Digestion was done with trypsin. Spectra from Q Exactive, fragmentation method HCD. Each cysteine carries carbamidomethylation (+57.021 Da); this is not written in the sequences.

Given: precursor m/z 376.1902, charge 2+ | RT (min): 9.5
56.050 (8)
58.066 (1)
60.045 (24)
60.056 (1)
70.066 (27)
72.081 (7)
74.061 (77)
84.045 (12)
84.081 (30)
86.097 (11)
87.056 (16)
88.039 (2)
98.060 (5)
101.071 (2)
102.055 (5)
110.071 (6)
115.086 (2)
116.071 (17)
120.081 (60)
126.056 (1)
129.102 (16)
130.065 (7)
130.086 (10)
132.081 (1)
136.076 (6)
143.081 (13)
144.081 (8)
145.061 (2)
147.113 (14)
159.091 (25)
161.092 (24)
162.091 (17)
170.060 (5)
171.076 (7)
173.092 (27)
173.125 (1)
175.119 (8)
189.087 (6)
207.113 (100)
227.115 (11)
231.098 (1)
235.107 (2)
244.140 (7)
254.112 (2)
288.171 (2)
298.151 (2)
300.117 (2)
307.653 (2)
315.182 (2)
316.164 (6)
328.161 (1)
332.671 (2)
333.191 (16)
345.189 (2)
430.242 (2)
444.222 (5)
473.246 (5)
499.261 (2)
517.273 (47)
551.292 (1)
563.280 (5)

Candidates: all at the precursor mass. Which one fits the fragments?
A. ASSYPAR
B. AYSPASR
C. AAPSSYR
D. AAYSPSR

B fits best. b and y ions with a match: 1 for A, 5 for B, 2 for C and 2 for D.

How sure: fairly confident
What each peak is: 207.113 a2, 517.273 y5, 70.066 imm(P), 60.045 imm(S), 333.191 y3, 175.119 y1, 244.140 y2-H2O, 316.164 y3-NH3, 136.076 imm(Y), 235.107 b2, 499.261 y5-H2O, 315.182 y3-H2O, 430.242 y4